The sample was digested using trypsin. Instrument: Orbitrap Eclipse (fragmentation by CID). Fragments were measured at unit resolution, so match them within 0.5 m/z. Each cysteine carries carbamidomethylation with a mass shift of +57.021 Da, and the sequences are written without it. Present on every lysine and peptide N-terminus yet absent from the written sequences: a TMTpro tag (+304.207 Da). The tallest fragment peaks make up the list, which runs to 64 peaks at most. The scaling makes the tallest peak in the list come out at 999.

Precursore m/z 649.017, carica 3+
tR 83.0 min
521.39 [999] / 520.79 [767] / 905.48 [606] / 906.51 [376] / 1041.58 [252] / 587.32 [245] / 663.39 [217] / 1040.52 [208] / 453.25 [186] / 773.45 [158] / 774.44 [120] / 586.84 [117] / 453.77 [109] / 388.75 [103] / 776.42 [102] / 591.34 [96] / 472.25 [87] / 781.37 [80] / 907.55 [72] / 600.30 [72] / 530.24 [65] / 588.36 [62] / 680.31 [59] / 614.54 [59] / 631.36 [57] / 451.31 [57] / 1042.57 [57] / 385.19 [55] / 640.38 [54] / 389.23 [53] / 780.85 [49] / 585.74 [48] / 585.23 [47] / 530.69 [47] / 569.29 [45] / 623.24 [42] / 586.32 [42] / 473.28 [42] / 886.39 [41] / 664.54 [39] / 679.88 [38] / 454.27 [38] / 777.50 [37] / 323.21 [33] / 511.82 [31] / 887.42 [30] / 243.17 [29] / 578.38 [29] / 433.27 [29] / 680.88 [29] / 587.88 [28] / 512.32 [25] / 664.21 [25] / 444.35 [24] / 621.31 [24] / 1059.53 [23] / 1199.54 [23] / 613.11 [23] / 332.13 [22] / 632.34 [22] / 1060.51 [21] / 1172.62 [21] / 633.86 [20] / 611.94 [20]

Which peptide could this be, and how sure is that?
QTELEPGLWDSPLR
Probability correct: 99%
Also possible: none

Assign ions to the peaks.
y9++ 520.79, b5+ 905.48, b5+ 13C 906.51, b7-H2O+ 1041.58, y5+ 587.32, b3+ 663.39, y9+ 1040.52, b5++ 453.25, y6+ 773.45, b8++ 586.84, b4++ 388.75, b4+ 776.42, y4+ 472.25, b11++ 781.37, b7++ 530.24, y3+ 385.19, y10++ 585.23, y5-H2O+ 569.29, y7+ 886.39, b9++ 679.88, b4+ 13C 777.50, b1+ 433.27, b3+ 13C 664.21, b7+ 1059.53, b8+ 1172.62

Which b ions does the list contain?
b1, b3, b4, b5, b7, b8, b9 and b11.

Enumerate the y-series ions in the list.
y3, y4, y5, y6, y7, y9 and y10.

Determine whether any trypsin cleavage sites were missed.
None.